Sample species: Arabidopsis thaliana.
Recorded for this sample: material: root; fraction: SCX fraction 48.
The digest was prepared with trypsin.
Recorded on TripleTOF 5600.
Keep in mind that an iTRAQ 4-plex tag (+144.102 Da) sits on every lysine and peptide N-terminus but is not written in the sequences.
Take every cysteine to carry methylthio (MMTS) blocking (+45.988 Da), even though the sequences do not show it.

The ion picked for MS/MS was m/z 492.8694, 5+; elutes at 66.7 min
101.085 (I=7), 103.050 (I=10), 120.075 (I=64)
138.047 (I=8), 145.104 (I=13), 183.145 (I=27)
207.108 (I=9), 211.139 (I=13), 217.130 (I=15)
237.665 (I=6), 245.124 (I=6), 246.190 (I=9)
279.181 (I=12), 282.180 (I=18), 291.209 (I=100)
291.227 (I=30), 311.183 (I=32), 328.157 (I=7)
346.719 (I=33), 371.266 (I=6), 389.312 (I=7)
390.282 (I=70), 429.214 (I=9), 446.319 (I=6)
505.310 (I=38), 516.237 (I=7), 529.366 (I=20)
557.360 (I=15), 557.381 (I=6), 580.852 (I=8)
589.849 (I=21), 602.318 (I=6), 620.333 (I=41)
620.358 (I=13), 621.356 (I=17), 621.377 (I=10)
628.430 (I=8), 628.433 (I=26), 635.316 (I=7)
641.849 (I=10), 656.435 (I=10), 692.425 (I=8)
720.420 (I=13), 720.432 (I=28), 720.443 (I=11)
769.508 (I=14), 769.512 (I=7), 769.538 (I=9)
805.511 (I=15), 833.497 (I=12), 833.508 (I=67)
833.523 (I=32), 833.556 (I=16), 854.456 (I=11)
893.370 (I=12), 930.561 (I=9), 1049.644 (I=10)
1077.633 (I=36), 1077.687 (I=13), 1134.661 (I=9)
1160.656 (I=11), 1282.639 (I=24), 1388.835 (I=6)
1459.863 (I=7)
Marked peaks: y1 at 291.209, y2 at 390.282, y3 at 505.310, y4 at 620.333, y10 at 1282.639, b2^2+ at 237.665, b3 at 621.356, b3^2+ at 311.183, b4 at 720.432, b5 at 833.508, b6 at 930.561, b7 at 1077.633, b8^2+ at 589.849, b10 at 1388.835, b11 at 1459.863, y4-18 at 602.318, b3-64 at 557.360, b5-64 at 769.512, b8-18 at 1160.656, b8-18^2+ at 580.852, a1 at 389.312, int(PLA) at 282.180, int(PLAM[+15.9949]) at 429.214
Candidates:
1) KGM[+15.9949]VLPFTPLAM[+15.9949]SFDDVK (99%)
Modifications: oxidation on M3 and oxidation on M12
Chemical formula: C104[13C]9H182N23[15N]3O30S2
Monoisotopic mass: 2459.3170 Da
Error: -2.6 ppm
Intensity explained: 50%
Cleavages seen: 13 of 17
Precursor neutral mass: 2459.311 Da
Residues whose order the peaks leave open: K1-G2, P9-L10, M12-F14